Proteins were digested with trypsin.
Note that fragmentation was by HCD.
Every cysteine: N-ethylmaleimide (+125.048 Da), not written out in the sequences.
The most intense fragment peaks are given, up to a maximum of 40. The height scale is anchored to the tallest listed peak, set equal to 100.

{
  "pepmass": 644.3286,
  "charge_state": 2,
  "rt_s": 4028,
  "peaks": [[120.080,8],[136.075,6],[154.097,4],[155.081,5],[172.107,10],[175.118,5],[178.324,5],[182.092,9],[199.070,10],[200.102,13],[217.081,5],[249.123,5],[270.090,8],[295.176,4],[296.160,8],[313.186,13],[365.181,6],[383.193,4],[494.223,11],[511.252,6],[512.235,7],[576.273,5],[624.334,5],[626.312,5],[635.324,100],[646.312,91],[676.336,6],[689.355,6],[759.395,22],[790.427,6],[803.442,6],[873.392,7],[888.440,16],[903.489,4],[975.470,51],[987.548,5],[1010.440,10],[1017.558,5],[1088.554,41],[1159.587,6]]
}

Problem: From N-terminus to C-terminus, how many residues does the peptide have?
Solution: 11 residues.

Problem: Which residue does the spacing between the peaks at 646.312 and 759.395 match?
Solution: Gap: 113.083 | Match: leucine or isoleucine (L/I) | Residue mass: 113.084

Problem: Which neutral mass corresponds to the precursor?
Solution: Multiplying (m/z − 1.00728) by 2 gives a neutral mass of 1286.643 Da.

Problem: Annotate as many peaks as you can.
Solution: a_2 at 172.107, y_1 at 175.118, b_2-18 at 182.092, internal SE-18 at 199.070, b_2 at 200.102, internal SE at 217.081, b_3-18 at 295.176, b_3-17 at 296.160, b_3 at 313.186, b_4-17 at 383.193, b_5-18 at 511.252, b_5-17 at 512.235, b_6-18 at 624.334, prec-18^2+ at 635.324, y_5 at 646.312, y_6 at 759.395, y_7 at 888.440, y_8 at 975.470, y_9 at 1088.554, y_10 at 1159.587

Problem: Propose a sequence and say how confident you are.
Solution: QALSEIPWGMR [0.99]